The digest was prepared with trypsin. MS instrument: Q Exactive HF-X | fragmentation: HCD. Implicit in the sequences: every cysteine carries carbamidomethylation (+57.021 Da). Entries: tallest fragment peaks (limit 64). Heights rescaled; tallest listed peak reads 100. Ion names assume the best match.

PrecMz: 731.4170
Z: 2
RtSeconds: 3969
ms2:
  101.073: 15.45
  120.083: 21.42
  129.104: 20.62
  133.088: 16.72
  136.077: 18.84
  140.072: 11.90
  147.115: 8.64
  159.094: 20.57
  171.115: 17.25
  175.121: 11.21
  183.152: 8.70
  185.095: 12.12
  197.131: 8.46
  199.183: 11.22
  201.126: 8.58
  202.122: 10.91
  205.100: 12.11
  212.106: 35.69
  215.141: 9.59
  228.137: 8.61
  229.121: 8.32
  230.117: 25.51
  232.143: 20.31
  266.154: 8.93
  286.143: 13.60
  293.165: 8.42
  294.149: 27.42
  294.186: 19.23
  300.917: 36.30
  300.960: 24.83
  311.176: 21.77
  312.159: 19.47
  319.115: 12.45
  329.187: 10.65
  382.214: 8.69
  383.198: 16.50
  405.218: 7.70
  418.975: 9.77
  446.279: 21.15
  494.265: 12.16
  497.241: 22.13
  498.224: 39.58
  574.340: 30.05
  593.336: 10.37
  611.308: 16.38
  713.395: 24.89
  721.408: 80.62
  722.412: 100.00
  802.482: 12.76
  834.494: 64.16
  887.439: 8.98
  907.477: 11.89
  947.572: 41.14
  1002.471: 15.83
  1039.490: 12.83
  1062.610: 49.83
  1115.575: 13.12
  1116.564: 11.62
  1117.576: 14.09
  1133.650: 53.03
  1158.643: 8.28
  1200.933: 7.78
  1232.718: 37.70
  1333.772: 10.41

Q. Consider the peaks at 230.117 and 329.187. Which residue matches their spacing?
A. A difference of 99.070 is observed; it matches valine (V), residue mass 99.068.

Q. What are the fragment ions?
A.
- 101.073: a1
- 120.083: imm(F)
- 171.115: internal VA
- 175.121: y1
- 197.131: internal TL-18
- 201.126: internal TV
- 202.122: a2
- 212.106: b2-18
- 215.141: internal TL
- 229.121: internal DL
- 230.117: b2
- 232.143: y2
- 286.143: internal VAD
- 311.176: b3-18
- 312.159: b3-17
- 329.187: b3
- 382.214: b4-18
- 383.198: b4-17
- 446.279: y4
- 497.241: b5-18
- 498.224: b5-17
- 574.340: y5
- 611.308: b6-17
- 721.408: y6
- 722.412: precursor-18^2
- 834.494: y7
- 1062.610: y9
- 1133.650: y10
- 1232.718: y11
- 1333.772: y12

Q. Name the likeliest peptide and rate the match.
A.
- QTVADLLFQTLGR: high

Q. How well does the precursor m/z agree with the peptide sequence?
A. Using the theoretical m/z of 731.4066, one obtains an error of +14.2 ppm.

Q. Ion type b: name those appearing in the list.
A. b2 and b3.